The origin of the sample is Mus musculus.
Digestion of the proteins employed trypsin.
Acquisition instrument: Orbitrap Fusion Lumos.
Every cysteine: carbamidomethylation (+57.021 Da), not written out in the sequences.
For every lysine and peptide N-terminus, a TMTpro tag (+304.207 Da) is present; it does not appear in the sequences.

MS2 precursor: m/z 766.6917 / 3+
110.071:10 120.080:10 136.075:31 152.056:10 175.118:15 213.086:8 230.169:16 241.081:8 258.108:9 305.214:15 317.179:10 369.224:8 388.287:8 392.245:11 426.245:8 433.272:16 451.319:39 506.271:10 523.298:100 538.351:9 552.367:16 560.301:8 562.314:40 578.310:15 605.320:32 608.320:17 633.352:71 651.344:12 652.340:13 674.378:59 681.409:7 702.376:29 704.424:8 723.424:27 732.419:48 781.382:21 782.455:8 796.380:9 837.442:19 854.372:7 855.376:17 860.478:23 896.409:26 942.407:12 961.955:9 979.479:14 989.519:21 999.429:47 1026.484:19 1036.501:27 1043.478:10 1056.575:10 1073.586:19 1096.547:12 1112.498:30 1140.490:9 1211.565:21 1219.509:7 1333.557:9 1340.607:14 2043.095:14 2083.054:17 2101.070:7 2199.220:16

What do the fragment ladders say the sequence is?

The precursor ion (m/z 766.6917, charge 3+) has a neutral mass of 2297.053 Da.

Series: y; read from: C-terminus; start: water plus a proton (19.018):
y1 175.118: +156.100 = R
y3 369.224: +194.106 = possibly P + P
y4 426.245: +57.021 = G
y5 523.298: +97.053 = P
y6 652.340: +129.042 = E
y7 781.382: +129.042 = E
y8 896.409: +115.027 = D
y9 1043.478: +147.069 = F
Difference between MH+ and the last y ion: 1254.58 = an unread stretch

Start at 1.007 (a proton) and follow the b series from the N-terminus:
b1 433.272: +432.265 = Q with the terminal +304.21
b2 562.314: +129.042 = E
b3 633.352: +71.038 = A
b4 732.419: +99.067 = V
b5 860.478: +128.059 = Q
b6 989.519: +129.041 = E

The complement of y 1043.478 lies 266.07 from b 989.519: an unread stretch

Result: QEAVQE[266.07]FDEEPG[194.106]R, incomplete where a mass is shown.

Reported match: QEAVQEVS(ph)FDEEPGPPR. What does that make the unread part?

266.07 Da is VS(ph), whose residues add up to 266.067.
194.106 Da is PP, whose residues add up to 194.106.
Peptide mass: 2297.054 Da (calculated).

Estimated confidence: 99%
Peaks accounted for: 175.118 y1 +R, 369.224 y3 +PP, 426.245 y4 +G, 523.298 y5 +P, 652.340 y6 +E, 781.382 y7 +E, 896.409 y8 +D, 1043.478 y9 +F, 433.272 b1 +Q, 562.314 b2 +E, 633.352 b3 +A, 732.419 b4 +V, 860.478 b5 +Q, 989.519 b6 +E, 506.271 y5-NH3, 1112.498 y10-H3PO4, 1211.565 y11-H3PO4, 1340.607 y12-H3PO4, 704.424 a4, 258.108 int QE, 120.080 immonium F, 305.214 intact tag